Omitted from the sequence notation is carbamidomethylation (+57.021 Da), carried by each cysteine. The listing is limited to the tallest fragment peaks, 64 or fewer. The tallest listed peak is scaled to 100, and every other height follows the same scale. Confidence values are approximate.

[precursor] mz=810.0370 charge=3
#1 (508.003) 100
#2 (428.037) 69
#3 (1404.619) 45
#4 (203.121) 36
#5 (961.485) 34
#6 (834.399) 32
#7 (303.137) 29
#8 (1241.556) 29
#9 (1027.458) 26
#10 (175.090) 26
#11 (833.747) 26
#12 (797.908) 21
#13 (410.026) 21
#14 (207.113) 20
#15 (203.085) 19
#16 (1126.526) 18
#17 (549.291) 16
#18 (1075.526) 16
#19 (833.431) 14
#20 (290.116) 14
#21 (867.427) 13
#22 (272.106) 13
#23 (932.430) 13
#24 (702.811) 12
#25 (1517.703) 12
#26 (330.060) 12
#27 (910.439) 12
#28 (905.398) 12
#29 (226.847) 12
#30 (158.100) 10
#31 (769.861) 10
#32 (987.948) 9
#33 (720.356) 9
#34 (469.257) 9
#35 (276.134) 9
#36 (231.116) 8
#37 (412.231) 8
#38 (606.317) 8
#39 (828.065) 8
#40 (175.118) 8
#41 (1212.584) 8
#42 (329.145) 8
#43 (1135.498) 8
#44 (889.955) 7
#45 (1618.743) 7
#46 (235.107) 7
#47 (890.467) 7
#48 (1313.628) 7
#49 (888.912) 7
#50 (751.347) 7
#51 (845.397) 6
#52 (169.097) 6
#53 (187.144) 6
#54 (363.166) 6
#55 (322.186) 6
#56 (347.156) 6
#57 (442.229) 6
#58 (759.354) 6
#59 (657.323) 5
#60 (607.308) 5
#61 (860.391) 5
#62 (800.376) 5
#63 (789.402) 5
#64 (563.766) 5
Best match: MASFQSSATIYDVCFNHFFR
Chance of being right: 0.99
Mods: only the fixed ones
Chemical formula: C110H154N28O31S2
Calculated mass: 2427.0776 Da
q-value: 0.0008
From protein: Pyruvate dehydrogenase E1 component (aceE, P0AFG9)
Location: 108-127
Organism: Escherichia coli
Measured neutral mass: 2427.089 Da
Order not fixed by the main ion series: M1-A2, F4-Q5
Identified fragments:
175.118: y1
322.186: y2
469.257: y3
606.317: y4
720.356: y5
867.427: y6
1027.458: y7
1126.526: y8
563.766: y8++
1241.556: y9
1404.619: y10
702.811: y10++
1517.703: y11
759.354: y11++
1618.743: y12
845.397: y13++
888.912: y14++
932.430: y15++
203.085: b2
290.116: b3
987.948: y16-NH3++
272.106: b3-H2O
175.090: a2
347.156: int. SSAT
363.166: int. SFQ

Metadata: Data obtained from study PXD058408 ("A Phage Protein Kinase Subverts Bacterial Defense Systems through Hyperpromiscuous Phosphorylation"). The material is from Escherichia coli. Sample details: material: cells. The protease here was trypsin. Fragmentation type: HCD.